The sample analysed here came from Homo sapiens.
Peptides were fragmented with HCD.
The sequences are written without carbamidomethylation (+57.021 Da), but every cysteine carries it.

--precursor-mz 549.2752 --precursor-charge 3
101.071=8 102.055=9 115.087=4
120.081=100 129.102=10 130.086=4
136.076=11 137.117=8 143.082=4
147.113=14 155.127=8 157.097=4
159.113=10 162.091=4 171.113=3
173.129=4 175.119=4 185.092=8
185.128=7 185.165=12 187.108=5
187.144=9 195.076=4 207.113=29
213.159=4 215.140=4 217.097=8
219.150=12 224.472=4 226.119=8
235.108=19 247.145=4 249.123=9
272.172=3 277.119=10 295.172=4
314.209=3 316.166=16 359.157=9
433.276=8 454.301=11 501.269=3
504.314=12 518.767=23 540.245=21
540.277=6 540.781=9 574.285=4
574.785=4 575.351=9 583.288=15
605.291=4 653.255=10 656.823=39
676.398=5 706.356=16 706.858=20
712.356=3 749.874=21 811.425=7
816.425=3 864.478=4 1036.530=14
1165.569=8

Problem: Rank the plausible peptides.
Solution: FSVFEGDSTTAAGTKK
Confidence: high, 99%

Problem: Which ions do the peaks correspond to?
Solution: 102.055 imm E; 115.087 int. AA-28; 120.081 imm F; 129.102 y1-18; 130.086 y1-17; 143.082 int. AA; 147.113 y1; 159.113 int. SV-28; 187.108 int. SV; 207.113 a2; 217.097 b2-18; 219.150 int. VF-28; 235.108 b2; 247.145 int. VF; 249.123 int. FE-28; 277.119 int. FE; 316.166 b3-18; 433.276 y4; 504.314 y5; 518.767 y11^2+; 574.285 y12-18^2+; 574.785 y12-18^2+ 13C; 575.351 y6; 583.288 y12^2+; 656.823 y13^2+; 676.398 y7; 706.356 y14^2+; 706.858 y14^2+ 13C; 749.874 y15^2+; 864.478 y9; 1036.530 y11; 1165.569 y12

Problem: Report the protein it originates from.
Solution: Exosome RNA helicase MTR4 (MTREX, P42285), residues 10 to 25.

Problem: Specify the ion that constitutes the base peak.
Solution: m/z 120.081 is due to imm F, that is, the immonium ion of phenylalanine.

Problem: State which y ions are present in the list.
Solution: y1, y4, y5, y6, y7, y9, y11, y12, y13, y14 and y15.

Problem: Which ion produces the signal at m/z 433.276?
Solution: What appears at m/z 433.276 is y4, namely the last 4 residues (GTKK), charge 1+.